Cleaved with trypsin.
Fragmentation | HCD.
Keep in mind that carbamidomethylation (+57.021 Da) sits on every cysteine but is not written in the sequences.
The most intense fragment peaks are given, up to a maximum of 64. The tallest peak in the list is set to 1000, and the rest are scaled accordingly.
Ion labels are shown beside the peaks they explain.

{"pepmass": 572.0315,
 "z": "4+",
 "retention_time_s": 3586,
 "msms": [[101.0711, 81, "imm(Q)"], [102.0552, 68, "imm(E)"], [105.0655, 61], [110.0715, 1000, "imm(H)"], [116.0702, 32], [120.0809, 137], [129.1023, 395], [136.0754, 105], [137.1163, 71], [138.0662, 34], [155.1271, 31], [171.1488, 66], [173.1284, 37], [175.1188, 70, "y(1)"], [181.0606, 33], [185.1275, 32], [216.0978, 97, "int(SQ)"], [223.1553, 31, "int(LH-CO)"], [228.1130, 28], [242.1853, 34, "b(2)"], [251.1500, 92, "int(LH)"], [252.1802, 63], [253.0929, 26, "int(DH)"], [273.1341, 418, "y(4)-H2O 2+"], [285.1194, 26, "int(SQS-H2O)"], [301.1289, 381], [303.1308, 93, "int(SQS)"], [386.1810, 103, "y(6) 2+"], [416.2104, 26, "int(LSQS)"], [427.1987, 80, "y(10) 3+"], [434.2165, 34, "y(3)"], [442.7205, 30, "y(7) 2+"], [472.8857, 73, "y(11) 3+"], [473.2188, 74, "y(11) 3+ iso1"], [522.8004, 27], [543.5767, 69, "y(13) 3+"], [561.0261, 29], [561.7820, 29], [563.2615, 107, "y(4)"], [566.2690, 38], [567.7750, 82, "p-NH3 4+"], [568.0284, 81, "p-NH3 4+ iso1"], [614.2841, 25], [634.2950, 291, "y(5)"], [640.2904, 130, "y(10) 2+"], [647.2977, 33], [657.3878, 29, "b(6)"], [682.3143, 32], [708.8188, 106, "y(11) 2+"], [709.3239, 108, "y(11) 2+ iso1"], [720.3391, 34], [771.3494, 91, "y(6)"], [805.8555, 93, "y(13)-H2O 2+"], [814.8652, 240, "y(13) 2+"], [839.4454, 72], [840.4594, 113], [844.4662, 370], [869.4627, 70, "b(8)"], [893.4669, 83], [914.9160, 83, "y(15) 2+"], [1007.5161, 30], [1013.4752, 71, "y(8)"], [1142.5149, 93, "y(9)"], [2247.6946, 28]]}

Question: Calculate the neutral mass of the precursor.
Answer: In daltons, 2284.097, from (m/z − 1.00728) × 4.

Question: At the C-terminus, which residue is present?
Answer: The residue is arginine (R).

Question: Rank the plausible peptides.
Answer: {"KLSQSLPDHHEELHAEQMR": 0.99}

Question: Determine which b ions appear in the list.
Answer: b2, b6 and b8.

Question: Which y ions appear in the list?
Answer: y1, y3, y4, y5, y6, y7, y8, y9, y10, y11, y13 and y15.

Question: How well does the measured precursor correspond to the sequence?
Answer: A theoretical m/z of 572.0327 puts the error at -2.2 ppm.

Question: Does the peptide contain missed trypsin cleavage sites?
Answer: The sequence shows 1: after K1.